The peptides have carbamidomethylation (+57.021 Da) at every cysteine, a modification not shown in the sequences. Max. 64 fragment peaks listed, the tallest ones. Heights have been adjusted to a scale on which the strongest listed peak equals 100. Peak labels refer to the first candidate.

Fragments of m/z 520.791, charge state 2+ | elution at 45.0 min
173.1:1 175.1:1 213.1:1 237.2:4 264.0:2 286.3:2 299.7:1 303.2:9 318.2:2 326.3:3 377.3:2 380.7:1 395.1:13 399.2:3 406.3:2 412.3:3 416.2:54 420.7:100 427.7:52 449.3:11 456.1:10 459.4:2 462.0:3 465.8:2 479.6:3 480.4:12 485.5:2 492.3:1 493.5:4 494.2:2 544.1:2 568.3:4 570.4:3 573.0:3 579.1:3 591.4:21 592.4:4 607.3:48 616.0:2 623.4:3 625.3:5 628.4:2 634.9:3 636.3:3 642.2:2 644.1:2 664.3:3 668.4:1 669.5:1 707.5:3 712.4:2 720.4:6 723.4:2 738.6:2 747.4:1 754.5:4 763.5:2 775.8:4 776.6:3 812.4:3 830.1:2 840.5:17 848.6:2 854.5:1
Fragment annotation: 420.7 (y7 2+), 416.2 (y3), 607.3 (b6-H2O), 840.5 (y7), 395.1 (b4-H2O), 456.1 (y8 2+), 303.2 (y2), 720.4 (b7-H2O), 625.3 (b6), 399.2 (y3-NH3), 848.6 (b8-H2O), 628.4 (y5)
Candidate peptides:
* EAPDLVLQR [90%]
Formula: C45H77N13O15
Backbone bonds with an ion: 5 of 8
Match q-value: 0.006
Measured neutral mass: 1039.567 Da
Residues the ladder does not order: P3-D4, L5-V6, Q8-R9

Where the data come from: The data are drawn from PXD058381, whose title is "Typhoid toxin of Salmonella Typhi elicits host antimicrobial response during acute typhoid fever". Species: Homo sapiens. Experimental condition: material: blood plasma, immunodepleted of 14 abundant proteins. Proteolytic enzyme: trypsin. Spectra were recorded on LTQ Orbitrap Elite using CID fragmentation. Expect fragment mass errors of up to 0.5 m/z.